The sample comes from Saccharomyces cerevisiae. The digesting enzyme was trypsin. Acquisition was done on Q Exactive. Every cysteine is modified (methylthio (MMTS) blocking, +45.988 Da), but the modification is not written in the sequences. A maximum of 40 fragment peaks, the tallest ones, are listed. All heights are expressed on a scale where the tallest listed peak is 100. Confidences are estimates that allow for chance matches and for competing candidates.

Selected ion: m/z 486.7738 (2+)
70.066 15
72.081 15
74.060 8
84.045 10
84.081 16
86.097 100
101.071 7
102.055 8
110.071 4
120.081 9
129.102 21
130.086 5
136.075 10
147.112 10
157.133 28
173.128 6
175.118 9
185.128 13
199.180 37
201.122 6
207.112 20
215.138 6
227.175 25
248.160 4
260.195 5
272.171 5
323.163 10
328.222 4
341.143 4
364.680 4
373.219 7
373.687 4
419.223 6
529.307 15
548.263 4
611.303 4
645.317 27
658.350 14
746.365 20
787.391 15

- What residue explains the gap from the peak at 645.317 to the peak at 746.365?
  The difference is 101.048, which corresponds to threonine (T), residue mass 101.048.

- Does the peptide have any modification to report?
  None to report.

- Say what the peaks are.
  - 147.112: y1+ +K
- 419.223: y4+ +NAS
- 548.263: y5+ +E
- 645.317: y6+ +P
- 323.163: y6++
- 746.365: y7+ +T
- 373.687: y7++
- 227.175: b2+ +LL
- 328.222: b3+ +T
- 129.102: y1-H2O+
- 130.086: y1-NH3+
- 364.680: y7-H2O++
- 199.180: a2+
- 215.138: int LT
- 341.143: int PEN
- 70.066: Imm-P
- 74.060: Imm-T
- 84.045: Imm-E-H2O
- 84.081: Imm-K-NH3
- 86.097: Imm-L/I
- 102.055: Imm-E

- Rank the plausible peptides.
  - LLTPENASK (99%)
Further peaks fit a co-eluting peptide: ALEEGVTPR/2 at m/z 486.26, with y1+ 175.118, b2+ 185.128, y2+ 272.171, y3+ 373.219, y5+ 529.307, y6+ 658.350, y7+ 787.391